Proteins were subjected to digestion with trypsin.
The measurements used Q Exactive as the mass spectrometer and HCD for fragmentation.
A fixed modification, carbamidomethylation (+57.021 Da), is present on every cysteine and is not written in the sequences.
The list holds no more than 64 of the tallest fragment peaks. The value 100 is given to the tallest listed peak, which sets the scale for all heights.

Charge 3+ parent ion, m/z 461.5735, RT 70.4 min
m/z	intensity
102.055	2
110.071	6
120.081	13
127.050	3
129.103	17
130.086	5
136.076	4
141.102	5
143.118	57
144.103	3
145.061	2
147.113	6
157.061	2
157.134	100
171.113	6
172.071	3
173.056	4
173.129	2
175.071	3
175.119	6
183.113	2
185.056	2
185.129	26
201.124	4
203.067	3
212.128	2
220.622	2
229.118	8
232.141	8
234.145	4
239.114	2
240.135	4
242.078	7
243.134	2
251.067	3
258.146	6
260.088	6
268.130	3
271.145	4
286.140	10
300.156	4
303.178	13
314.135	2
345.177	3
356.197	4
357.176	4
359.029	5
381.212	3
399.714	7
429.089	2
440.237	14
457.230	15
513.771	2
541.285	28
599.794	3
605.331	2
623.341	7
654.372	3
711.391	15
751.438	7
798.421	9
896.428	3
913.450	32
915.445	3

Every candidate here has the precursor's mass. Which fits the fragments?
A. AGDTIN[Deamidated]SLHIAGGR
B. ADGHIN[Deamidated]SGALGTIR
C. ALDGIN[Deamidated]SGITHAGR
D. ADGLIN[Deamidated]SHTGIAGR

Answer: C
Match counts for b and y ions: 2 for A, 1 for B, 19 for C and 11 for D.

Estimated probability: 99%
Annotation: 157.134 a2, 143.118 int. GI-CO, 913.450 y9, 541.285 y5, 185.129 b2, 457.230 y9(2+), 711.391 y7, 440.237 y4, 303.178 y3, 286.140 int. LDG, 798.421 y8, 232.141 y2, 229.118 int. LD, 399.714 y8(2+), 242.078 int. N[Deamidated]SG-H2O, 175.119 y1, 260.088 int. N[Deamidated]SG, 110.071 Imm-H, 171.113 int. GI, 258.146 int. SGI, 240.135 int. SGI-H2O, 356.197 y7(2+), 201.124 int. LD-CO, 300.156 b3, 357.176 b4, 173.056 int. DG, 271.145 y5(2+), 127.050 int. SG-H2O, 203.067 int. N[Deamidated]S, 654.372 y6, 599.794 y12(2+), 175.071 int. N[Deamidated]S-CO, 896.428 y9-NH3, 145.061 int. SG, 513.771 y10(2+), 185.056 int. N[Deamidated]S-H2O, 220.622 y4(2+), 239.114 int. TH